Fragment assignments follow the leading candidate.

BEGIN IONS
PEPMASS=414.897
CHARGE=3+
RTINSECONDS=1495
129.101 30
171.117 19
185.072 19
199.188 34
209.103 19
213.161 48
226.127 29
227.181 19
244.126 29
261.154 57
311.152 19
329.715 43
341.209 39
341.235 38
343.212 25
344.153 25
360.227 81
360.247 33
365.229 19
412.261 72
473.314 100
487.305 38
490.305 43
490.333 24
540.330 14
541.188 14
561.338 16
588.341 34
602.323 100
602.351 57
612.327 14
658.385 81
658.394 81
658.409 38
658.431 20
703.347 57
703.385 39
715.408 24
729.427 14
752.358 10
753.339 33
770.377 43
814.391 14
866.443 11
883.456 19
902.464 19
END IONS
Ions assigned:
129.10 → y1-H2O+
213.16 → b2+
244.13 → y2-NH3+
261.15 → y2+
341.21 → b3+
344.15 → internal-DDL
360.23 → y3+
412.26 → b4+
473.31 → y4+
540.33 → b5+
588.34 → y5+
703.35 → y6+
752.36 → b7-H2O+
753.34 → b7-NH3+
770.38 → b7+
814.39 → y7-NH3+
866.44 → b8-NH3+
883.46 → b8+
902.46 → y8+
Best match: VLQAQDDLVNK
Estimated confidence: very strong, 99%
Other possibilities: none
Modified residues: none
Formula: C53H91N15O19
Intensity explained: 44%
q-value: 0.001
Precursor neutral mass: 1241.669 Da

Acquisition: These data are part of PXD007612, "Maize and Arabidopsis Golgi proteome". Species listed for the study: Arabidopsis thaliana and Zea mays. Digestion enzyme: trypsin. MS instrument: TripleTOF 5600.